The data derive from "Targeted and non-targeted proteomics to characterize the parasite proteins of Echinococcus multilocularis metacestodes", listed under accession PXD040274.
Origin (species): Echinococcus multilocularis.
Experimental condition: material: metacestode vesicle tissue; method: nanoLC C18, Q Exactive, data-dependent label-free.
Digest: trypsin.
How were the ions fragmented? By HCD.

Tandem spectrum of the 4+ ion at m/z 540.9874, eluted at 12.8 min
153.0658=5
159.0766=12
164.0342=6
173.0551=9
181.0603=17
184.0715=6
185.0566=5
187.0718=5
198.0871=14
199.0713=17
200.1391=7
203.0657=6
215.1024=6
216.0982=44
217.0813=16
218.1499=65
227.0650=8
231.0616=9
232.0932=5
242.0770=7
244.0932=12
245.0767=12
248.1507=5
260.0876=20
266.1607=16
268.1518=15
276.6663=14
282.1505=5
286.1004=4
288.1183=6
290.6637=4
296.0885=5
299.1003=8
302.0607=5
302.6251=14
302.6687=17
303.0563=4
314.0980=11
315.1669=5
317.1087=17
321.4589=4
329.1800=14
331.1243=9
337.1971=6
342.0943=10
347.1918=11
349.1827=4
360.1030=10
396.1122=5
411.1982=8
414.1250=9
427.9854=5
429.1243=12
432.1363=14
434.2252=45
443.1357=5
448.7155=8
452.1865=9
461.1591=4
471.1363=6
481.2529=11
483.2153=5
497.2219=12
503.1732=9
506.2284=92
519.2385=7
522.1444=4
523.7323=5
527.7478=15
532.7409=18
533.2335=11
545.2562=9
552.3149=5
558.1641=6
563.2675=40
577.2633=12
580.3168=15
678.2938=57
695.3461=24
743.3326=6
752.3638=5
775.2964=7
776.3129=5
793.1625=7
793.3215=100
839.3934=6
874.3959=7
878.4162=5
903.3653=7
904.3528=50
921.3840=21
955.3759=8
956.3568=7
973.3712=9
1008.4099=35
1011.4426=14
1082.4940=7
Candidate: HKSQVN[Deamidated]GSGDAASQDDESEAK 0.99
PTMs: deamidation on N6
Calculated monoisotopic mass: 2159.9203 Da
Mass error: +0.1 ppm
Bond coverage: 17 of 20
Residues the ladder does not order: H1-K2, S3-Q4, A20-K21
Matched peaks:
218.1499,y2
347.1918,y3
434.2252,y4
563.2675,y5
678.2938,y6
793.3215,y7
921.3840,y8
1008.4099,y9
266.1607,b2
481.2529,b4
580.3168,b5
290.6637,b5++
695.3461,b6
752.3638,b7
839.3934,b8
448.7155,b9++
1011.4426,b10
506.2284,b10++
1082.4940,b11
577.2633,b12++
200.1391,y2-H2O
329.1800,y3-H2O
545.2562,y5-H2O
903.3653,y8-H2O
904.3528,y8-NH3
452.1865,y8-H2O++
248.1507,b2-H2O
282.1505,b5-NH3++
411.1982,b8-H2O++
878.4162,b9-H2O
497.2219,b10-H2O++
532.7409,b11-H2O++
533.2335,b11-NH3++
159.0766,int(AS)
173.0551,int(N[Deamidated]G)
187.0718,int(DA)
198.0871,int(SQ-H2O)
199.0713,int(ES-H2O)
203.0657,int(DD-CO)
215.1024,int(VN[Deamidated])
216.0982,int(SQ)
217.0813,int(ES)
227.0650,int(DE-H2O)
231.0616,int(DD)
242.0770,int(N[Deamidated]GS-H2O)
244.0932,int(QD)
245.0767,int(DE)
260.0876,int(N[Deamidated]GS)
288.1183,int(SEA)
315.1669,int(SQV)
317.1087,int(N[Deamidated]GSG)
331.1243,int(SQD)
342.0943,int(DDE-H2O)
360.1030,int(DDE)